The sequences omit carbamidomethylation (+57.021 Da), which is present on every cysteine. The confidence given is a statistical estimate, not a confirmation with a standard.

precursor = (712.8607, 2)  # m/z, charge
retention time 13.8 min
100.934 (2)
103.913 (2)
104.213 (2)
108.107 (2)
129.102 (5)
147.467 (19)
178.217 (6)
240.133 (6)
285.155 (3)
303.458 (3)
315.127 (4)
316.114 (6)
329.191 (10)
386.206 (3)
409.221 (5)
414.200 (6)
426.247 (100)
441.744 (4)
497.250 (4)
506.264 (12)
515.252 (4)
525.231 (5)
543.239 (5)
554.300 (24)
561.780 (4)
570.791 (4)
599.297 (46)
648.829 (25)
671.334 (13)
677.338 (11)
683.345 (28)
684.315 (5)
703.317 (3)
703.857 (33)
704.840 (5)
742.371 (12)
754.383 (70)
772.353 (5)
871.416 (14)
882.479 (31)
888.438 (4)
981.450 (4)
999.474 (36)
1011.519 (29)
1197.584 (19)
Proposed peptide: AGVGEEKAEQPPGR, secure, 99%
PTMs: none
Calculated monoisotopic mass: 1423.7056 Da
Explained intensity: 88%
Bonds covered: 11 of 13
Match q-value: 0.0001
Precursor neutral mass: 1423.707 Da
Matched peaks:
* 285.16 = b4
* 316.11 = internal GEE
* 329.19 = y3
* 386.21 = a5
* 409.22 = y4-NH3
* 414.20 = b5
* 426.25 = y4
* 441.74 = y8 2+
* 506.26 = y9 2+
* 515.25 = a6
* 525.23 = b6-H2O
* 543.24 = b6
* 554.30 = y5
* 561.78 = y10-H2O 2+
* 570.79 = y10 2+
* 599.30 = y11 2+
* 648.83 = y12 2+
* 671.33 = b7
* 677.34 = y13 2+
* 683.35 = y6
* 703.86 = prec-H2O 2+
* 742.37 = b8
* 754.38 = y7
* 871.42 = b9
* 882.48 = y8
* 981.45 = b10-H2O
* 999.47 = b10
* 1011.52 = y9
* 1197.58 = y11

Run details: Conditions of this sample: run type: standard; material: synthetic tryptic peptide pool. The mass spectrometer used was Orbitrap Fusion ETD, with HCD as the fragmentation method. These are synthetic peptides, not a digest.